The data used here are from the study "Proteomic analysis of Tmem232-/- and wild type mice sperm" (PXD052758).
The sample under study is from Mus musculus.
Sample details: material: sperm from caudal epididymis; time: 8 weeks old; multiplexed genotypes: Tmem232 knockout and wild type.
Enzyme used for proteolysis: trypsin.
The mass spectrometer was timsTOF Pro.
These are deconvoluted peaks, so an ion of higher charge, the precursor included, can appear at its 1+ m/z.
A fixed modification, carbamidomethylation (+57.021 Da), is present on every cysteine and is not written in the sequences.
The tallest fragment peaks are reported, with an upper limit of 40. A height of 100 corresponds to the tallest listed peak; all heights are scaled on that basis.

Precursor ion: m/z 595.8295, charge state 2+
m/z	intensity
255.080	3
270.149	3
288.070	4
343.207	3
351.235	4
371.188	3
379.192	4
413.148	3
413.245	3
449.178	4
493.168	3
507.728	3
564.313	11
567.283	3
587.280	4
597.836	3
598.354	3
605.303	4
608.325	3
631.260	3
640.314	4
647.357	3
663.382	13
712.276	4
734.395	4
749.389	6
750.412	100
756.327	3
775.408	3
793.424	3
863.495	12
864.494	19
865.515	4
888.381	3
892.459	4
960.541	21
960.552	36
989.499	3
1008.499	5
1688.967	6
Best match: MVPLSVEFIR - 99%
Modifications: none
Molecular formula: C55H91N13O14S
Calculated monoisotopic mass: 1189.6529 Da
Explained intensity: 53%
Bond coverage: 5 of 9
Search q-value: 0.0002
Residues whose order the peaks leave open: M1-V2, E7-R10
Assignments: y(4) (564.31); y(5) (663.38); y(6) (750.41); y(7) (863.50); y(8) (960.55)